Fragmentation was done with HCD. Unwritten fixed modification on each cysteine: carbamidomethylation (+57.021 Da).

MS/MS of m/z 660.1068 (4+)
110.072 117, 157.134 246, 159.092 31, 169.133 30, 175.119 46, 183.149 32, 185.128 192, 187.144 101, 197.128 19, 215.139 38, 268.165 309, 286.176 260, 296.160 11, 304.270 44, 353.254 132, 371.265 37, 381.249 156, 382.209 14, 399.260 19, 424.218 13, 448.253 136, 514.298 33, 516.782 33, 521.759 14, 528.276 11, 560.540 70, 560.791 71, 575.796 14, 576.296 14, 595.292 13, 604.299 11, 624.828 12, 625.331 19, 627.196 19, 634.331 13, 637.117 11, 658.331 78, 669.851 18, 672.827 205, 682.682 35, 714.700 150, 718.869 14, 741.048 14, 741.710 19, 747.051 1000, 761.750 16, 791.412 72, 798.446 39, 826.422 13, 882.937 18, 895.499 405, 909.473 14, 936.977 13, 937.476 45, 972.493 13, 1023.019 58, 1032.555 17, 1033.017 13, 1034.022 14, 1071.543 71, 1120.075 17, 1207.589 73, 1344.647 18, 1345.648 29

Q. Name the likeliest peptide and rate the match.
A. ALTIPPTAGPHPFASFHPGLNPLER (99%)

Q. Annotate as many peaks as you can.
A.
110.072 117 [imm(H)], 157.134 246 [a2], 159.092 31 [none], 169.133 30 [none], 175.119 46 [y1], 183.149 32 [none], 185.128 192 [b2], 187.144 101 [int LT-CO], 197.128 19 [int LT-H2O], 215.139 38 [int LT], 268.165 309 [b3-H2O], 286.176 260 [b3], 296.160 11 [int PPT], 304.270 44 [none], 353.254 132 [none], 371.265 37 [a4], 381.249 156 [b4-H2O], 382.209 14 [int PGLN], 399.260 19 [b4], 424.218 13 [int PPTAG], 448.253 136 [y8^2], 514.298 33 [y4], 516.782 33 [y9^2], 521.759 14 [none], 528.276 11 [none], 560.540 70 [none], 560.791 71 [none], 575.796 14 [none], 576.296 14 [none], 595.292 13 [none], 604.299 11 [none], 624.828 12 [y11-H2O^2], 625.331 19 [none], 627.196 19 [none], 634.331 13 [none], 637.117 11 [none], 658.331 78 [none], 669.851 18 [none], 672.827 205 [none], 682.682 35 [none], 714.700 150 [y20^3], 718.869 14 [none], 741.048 14 [none], 741.710 19 [none], 747.051 1000 [y21^3], 761.750 16 [none], 791.412 72 [y14^2], 798.446 39 [y7], 826.422 13 [none], 882.937 18 [none], 895.499 405 [y8], 909.473 14 [none], 936.977 13 [y17^2], 937.476 45 [none], 972.493 13 [y18^2], 1023.019 58 [y19^2], 1032.555 17 [y9], 1033.017 13 [none], 1034.022 14 [none], 1071.543 71 [y20^2], 1120.075 17 [y21^2], 1207.589 73 [none], 1344.647 18 [none], 1345.648 29 [none]

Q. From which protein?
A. Arginine-glutamic acid dipeptide repeats protein (RERE, Q9P2R6), residues 1352 to 1376.